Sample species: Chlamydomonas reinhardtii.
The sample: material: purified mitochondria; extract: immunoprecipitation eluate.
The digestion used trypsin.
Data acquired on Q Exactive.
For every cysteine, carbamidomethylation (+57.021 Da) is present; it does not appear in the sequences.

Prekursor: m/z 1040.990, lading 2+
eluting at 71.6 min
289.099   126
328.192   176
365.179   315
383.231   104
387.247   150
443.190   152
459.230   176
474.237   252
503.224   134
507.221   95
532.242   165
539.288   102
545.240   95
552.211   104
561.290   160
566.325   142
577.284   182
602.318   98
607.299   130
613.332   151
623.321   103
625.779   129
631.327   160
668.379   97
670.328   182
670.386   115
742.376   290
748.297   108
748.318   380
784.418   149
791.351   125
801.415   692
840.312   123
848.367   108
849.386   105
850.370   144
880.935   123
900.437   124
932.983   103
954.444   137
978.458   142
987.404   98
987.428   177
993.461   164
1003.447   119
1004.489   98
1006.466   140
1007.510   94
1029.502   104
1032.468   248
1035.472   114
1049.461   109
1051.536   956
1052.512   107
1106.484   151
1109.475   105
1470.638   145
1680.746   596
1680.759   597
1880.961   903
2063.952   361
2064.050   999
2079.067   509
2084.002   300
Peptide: EGLTPLMYAAWGCAPNAMK - 0.90
Matched intensity: 13%
Bond coverage: 6 of 18
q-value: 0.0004
Protein: Flagellar associated protein (CHLRE_14g614850v5, A0A2K3CXH6)
Neutral mass: 2079.965 Da
Order taken from the database: E1-T4, P5-L6, Y8-W11, A14-K19
Ion assignments: 631.33 = y6, 742.38 = b7, 791.35 = y7, 848.37 = y8, 1029.50 = b10-H2O, 1032.47 = precursor-NH3²⁺, 1470.64 = y13, 1680.76 = y15